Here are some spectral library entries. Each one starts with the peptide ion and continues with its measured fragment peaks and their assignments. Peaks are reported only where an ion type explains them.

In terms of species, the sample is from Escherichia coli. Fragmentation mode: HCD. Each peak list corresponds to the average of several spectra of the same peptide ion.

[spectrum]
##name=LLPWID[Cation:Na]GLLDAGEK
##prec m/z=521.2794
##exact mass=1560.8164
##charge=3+
ProductMz,rel. int.,Annotation
102.055,11,imm. E
129.102,18,y1-H2O
130.066,7,y2-NH3²⁺
130.087,21,y1-NH3
147.113,27,y1
159.092,32,imm. W
199.181,100,a2
227.176,19,b2
256.145,63,int. PW-CO
258.145,9,y2-H2O
284.140,68,int. PW
333.178,13,y3
404.215,27,y4
519.242,16,y5
619.805,11,y11²⁺
632.326,8,y6
668.332,24,y12²⁺
802.433,6,y8
939.440,35,y9
1052.525,41,y10
1238.603,20,y11
Estimated confidence: 99%

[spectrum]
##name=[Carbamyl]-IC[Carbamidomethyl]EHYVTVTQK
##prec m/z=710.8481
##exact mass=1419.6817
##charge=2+
ProductMz,rel. int.,Annotation
101.071,20,imm. Q
110.072,42,imm. H
129.102,100,a1
130.087,32,y1-NH3
133.043,29,imm. C(cam)
147.113,57,y1
157.097,17,b1
230.114,24,int. TQ
257.161,29,y2-H2O
258.145,55,y2-NH3
275.171,25,y2
290.080,13,int. C[Carbamidomethyl]E
317.128,16,b2
376.219,58,y3
427.139,13,int. C[Carbamidomethyl]EH
475.288,13,y4
488.266,31,y8²⁺
555.233,15,a4
576.334,31,y5
583.229,39,b4
624.290,12,y10-NH3²⁺
632.802,52,y10²⁺
675.403,31,y6
702.333,26,p-NH3²⁺
746.291,42,b5
838.465,44,y7
845.359,40,b6
928.396,34,b7-H2O
946.407,25,b7
975.525,29,y8
1027.464,19,b8-H2O
1104.566,17,y9
1128.512,14,b9-H2O
Estimated confidence: 99%